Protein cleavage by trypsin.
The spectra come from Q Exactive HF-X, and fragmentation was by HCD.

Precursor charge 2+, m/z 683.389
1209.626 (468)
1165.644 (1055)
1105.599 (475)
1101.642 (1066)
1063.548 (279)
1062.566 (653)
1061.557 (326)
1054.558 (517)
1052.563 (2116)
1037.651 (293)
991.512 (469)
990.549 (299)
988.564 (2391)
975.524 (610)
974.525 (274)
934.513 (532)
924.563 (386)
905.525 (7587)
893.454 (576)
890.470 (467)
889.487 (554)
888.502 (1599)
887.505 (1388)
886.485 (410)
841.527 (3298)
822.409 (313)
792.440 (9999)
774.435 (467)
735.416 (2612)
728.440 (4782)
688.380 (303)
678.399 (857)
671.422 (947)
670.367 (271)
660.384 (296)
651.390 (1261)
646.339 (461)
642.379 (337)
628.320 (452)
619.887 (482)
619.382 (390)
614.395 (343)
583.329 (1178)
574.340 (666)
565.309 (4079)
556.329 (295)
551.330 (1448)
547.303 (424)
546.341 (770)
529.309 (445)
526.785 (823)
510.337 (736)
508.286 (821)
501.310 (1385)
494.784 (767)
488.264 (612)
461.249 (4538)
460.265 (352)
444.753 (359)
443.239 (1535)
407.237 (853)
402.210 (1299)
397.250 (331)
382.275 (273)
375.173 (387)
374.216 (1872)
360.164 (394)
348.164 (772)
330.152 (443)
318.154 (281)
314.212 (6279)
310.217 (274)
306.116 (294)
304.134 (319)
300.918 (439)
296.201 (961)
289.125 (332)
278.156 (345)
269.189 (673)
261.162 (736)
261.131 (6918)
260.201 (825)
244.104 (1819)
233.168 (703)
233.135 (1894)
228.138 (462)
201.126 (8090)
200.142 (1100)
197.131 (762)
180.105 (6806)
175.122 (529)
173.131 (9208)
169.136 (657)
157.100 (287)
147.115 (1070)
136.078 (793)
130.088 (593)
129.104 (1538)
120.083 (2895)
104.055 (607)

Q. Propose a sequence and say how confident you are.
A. SILM[Oxidation]LGGIGTM[Oxidation]LK
Reliability: 99%

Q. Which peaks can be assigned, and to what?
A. 792.440 = y8; 173.131 = a2; 201.126 = b2; 905.525 = y9; 261.131 = LM[Oxidation] internal; 314.212 = b3; 728.440 = y8-CH4SO; 461.249 = b4; 565.309 = y5; 841.527 = y9-CH4SO; 735.416 = y7; 988.564 = y10-CH4SO; 1052.563 = y10; 233.135 = LM[Oxidation]-CO internal; 374.216 = ILM[Oxidation] internal; 888.502 = y9-NH3; 129.104 = y1-H2O; 443.239 = b4-H2O; 551.330 = y11-CH4SO++; 501.310 = y5-CH4SO; 651.390 = parent-CH4SO++; 583.329 = y11++; 147.115 = y1; 1101.642 = y11-CH4SO; 1165.644 = y11; 296.201 = b3-H2O; 671.422 = y7-CH4SO; 678.399 = y6; 407.237 = y3; 260.201 = y2; 526.785 = y10++; 508.286 = y4; 546.341 = a5; 494.784 = y10-CH4SO++; 510.337 = b5-CH4SO; 574.340 = b5; 104.055 = immonium M; 130.088 = y1-NH3; 774.435 = y8-H2O; 228.138 = LGG internal; 547.303 = y5-H2O; 375.173 = M[Oxidation]LGG internal; 444.753 = y9-NH3++; 614.395 = y6-CH4SO; 397.250 = b4-CH4SO; 688.380 = b7; 660.384 = y6-H2O; 556.329 = b5-H2O; 306.116 = GTM[Oxidation] internal; 318.154 = M[Oxidation]LG internal; 670.367 = b7-H2O

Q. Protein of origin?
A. Putative NAD-disulfide oxidoreductase (BTBSAS_220014, A0A2X0S4Y5, Brochothrix thermosphacta), residues 380 to 392 (not unique: other genes encoding it, 1).

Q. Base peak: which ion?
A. Assignment for m/z 792.440: y8, i.e. the last 8 residues (GGIGTMLK), charge 1+.

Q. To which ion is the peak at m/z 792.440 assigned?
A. m/z 792.440 is labelled y8, which refers to the last 8 residues (GGIGTMLK), charge 1+.